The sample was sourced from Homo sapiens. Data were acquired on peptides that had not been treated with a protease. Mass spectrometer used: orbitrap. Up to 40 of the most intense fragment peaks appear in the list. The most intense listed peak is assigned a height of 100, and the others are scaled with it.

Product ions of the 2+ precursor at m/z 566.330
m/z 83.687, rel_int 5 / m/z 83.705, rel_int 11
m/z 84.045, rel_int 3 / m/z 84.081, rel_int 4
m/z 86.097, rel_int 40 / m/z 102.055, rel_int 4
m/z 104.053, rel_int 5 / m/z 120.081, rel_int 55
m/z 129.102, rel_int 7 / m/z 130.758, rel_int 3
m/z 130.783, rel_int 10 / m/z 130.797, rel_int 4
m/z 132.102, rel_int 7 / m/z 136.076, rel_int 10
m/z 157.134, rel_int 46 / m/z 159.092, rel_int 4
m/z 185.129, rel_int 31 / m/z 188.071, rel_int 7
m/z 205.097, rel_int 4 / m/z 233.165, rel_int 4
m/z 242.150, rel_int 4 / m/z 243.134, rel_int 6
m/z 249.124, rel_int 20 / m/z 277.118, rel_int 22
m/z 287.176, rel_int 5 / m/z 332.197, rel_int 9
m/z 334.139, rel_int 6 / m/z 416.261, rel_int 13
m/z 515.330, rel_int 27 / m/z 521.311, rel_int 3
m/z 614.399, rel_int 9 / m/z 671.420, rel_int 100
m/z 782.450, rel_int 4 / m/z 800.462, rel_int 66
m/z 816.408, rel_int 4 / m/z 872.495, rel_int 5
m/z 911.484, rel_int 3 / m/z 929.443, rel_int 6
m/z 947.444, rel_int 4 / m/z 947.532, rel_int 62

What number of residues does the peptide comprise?
10 residues long.

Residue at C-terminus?
Residue: leucine or isoleucine (L/I).

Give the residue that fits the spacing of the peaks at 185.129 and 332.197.
It works out to 147.068, which fits phenylalanine (F) (residue mass 147.068).

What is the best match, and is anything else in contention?
ALFEGVVRQI
Match confidence: 0.99
Could also be: none

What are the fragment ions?
- imm(E-18), 84.05
- imm(L/I), 86.10
- imm(E), 102.06
- imm(F), 120.08
- y(1), 132.10
- a(2), 157.13
- b(2), 185.13
- y(2)-18, 242.15
- y(2)-17, 243.13
- int FE-28, 249.12
- int FE, 277.12
- b(3), 332.20
- int FEG, 334.14
- y(3), 416.26
- y(4), 515.33
- y(5), 614.40
- y(6), 671.42
- y(7)-18, 782.45
- y(7), 800.46
- b(8), 872.50
- y(8), 947.53

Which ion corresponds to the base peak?
m/z 671.420 corresponds to y(6), i.e. the last 6 residues (GVVRQI), charge 1+.